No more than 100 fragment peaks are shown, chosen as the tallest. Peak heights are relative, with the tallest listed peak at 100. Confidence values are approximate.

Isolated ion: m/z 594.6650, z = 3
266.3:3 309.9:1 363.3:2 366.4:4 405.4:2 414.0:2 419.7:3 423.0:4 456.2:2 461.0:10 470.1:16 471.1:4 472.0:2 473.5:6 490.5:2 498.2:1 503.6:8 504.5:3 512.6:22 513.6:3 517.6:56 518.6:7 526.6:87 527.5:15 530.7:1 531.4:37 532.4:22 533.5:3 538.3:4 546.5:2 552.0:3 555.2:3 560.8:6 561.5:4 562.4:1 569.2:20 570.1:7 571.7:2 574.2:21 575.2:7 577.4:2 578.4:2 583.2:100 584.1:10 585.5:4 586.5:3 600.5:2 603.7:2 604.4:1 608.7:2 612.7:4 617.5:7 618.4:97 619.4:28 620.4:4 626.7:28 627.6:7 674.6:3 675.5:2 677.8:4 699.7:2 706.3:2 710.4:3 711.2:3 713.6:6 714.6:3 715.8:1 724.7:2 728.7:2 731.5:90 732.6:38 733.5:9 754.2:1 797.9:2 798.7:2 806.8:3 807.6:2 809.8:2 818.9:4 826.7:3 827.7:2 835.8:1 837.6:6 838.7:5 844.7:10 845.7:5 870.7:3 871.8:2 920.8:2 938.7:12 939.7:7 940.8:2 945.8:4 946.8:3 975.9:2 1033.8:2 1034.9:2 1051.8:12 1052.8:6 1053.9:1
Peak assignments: y3 +SEK (363.3); y5 +PA (531.4); y6 +S (618.4); y7 +L (731.5); y8 +L (844.7); y8(2+) (423.0); y9 +T (945.8); y9(2+) (473.5); b7 (674.6); b8 +Y (837.6); b9 +T (938.7); b9(2+) (470.1); b10 +L (1051.8); b10(2+) (526.6); b11(2+) +L (583.2); b12(2+) +S (626.7); y7-18 (713.6); b6-18 (585.5); b9-18(2+) (461.0); b10-18(2+) (517.6); b11-18(2+) (574.2); y6 13C (619.4); b7 13C (675.5); y7-18 13C (714.6); y7 13C (732.6); y8 13C (845.7); b9 13C (939.7); y9 13C (946.8); b10 13C (1052.8)
Best match: LGPVHVAYTLLSPASEK
Posterior probability: 99%
Modifications: none; Monoisotopic mass: 1780.9723 Da; Intensity explained: 71%; Backbone bonds with an ion: 7 of 16; Protein's organism: Selaginella moellendorffii

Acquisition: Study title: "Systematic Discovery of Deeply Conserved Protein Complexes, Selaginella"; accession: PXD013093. The sample was obtained from Selaginella moellendorffii. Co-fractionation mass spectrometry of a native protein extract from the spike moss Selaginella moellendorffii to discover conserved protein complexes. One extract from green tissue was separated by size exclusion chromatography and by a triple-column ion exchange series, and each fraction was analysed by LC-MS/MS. Conditions of this sample: run type: fraction series; material: green tissue; extract: native protein extract, size exclusion chromatography; fraction: SEC fraction 26. The protease used was trypsin. What were the spectra measured on? Orbitrap Fusion Lumos. Expect fragment mass errors of up to 0.5 m/z.